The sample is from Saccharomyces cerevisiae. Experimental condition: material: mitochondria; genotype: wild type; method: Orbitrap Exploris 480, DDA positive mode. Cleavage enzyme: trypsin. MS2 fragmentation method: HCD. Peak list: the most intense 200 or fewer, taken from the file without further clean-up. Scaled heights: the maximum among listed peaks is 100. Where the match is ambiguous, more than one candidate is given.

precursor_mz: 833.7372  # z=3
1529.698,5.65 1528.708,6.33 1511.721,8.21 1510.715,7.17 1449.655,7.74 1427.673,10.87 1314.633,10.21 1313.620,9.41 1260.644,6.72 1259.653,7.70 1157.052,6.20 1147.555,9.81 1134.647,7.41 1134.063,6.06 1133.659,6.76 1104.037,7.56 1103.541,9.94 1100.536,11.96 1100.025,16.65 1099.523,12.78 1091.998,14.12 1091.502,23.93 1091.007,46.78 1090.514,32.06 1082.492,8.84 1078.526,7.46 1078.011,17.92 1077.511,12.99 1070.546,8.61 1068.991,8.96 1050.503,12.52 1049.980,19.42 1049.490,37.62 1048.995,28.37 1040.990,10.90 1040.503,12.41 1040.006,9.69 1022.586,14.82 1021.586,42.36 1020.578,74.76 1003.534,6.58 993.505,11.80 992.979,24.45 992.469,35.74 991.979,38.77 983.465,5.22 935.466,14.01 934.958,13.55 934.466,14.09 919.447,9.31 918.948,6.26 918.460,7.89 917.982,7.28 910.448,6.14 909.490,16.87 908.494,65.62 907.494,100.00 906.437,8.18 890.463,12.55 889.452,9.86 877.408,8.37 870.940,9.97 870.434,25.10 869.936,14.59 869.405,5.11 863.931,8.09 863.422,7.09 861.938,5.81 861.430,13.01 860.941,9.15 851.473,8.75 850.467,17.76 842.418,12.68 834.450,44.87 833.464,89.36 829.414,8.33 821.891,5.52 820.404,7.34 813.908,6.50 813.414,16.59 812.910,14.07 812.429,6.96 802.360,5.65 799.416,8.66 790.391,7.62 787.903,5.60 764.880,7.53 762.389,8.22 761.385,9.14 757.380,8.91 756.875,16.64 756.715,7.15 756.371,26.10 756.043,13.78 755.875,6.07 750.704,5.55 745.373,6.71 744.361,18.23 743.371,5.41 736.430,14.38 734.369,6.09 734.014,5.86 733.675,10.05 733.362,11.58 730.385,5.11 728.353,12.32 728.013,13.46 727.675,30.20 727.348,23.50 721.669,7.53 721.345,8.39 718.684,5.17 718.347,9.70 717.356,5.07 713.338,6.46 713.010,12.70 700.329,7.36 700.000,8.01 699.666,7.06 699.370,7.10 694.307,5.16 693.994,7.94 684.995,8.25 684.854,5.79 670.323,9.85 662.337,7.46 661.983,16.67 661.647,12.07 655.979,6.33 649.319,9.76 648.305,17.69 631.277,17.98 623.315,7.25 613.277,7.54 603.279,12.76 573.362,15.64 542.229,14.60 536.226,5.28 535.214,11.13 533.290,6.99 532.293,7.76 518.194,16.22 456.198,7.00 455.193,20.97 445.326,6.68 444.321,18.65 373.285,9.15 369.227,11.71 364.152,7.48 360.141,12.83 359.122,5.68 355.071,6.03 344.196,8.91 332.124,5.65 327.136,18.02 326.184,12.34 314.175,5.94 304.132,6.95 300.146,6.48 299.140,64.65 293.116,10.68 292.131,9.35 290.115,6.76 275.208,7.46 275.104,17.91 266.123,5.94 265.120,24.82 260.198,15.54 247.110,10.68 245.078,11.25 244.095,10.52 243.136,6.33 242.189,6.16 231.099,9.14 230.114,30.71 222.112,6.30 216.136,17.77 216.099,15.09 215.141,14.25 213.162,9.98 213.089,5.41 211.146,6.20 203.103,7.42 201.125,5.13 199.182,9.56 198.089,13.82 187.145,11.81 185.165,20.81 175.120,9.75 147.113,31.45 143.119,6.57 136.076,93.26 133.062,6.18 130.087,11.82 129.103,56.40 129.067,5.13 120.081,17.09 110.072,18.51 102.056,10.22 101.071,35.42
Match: YYQSKPLIEHHDINEDNTLLG
Conf.: very likely
Mods: none | Share of listed intensity explained: 30% | Protein: Probable oxidoreductase AIM17 (AIM17, P23180) | Residues: 317-337 | Protein's organism: Saccharomyces cerevisiae | Order not shown by the fragments: P6-H10, L19-G21
Fragment ions:
101.071,imm(Q)
102.056,imm(E)
110.072,imm(H)
136.076,imm(Y)
299.140,a2
300.146,a2 isotope
326.184,int(QSK-H2O)
327.136,b2
344.196,int(QSK)
359.122,int(NED)
455.193,b3
456.198,b3 isotope
542.229,b4
670.323,b5
743.371,y7-H2O
756.371,b12²⁺
756.875,b12²⁺ isotope
757.380,b12²⁺ 2nd isotope
761.385,y7
762.389,y7 isotope
812.910,b13²⁺
813.414,b13²⁺ isotope
813.908,b13²⁺ 2nd isotope
860.941,b14-H2O²⁺
861.430,b14-NH3²⁺
861.938,b14-NH3²⁺ isotope
863.422,b7-NH3
869.936,b14²⁺
870.434,b14²⁺ isotope
870.940,b14²⁺ 2nd isotope
906.437,y16-H2O²⁺
934.466,b15²⁺
983.465,b16-NH3²⁺
991.979,b16²⁺
1040.006,b17-H2O²⁺
1040.503,b17-H2O²⁺ isotope
1048.995,b17²⁺
1049.490,b17²⁺ isotope
1090.514,b18-H2O²⁺
1091.007,b18-NH3²⁺
1091.502,b18-NH3²⁺ isotope
1091.998,b18-NH3²⁺ 2nd isotope
1099.523,b18²⁺
1100.025,b18²⁺ isotope
1100.536,b18²⁺ 2nd isotope
1103.541,y10
1147.555,b19-NH3²⁺
1259.653,b10
1511.721,b12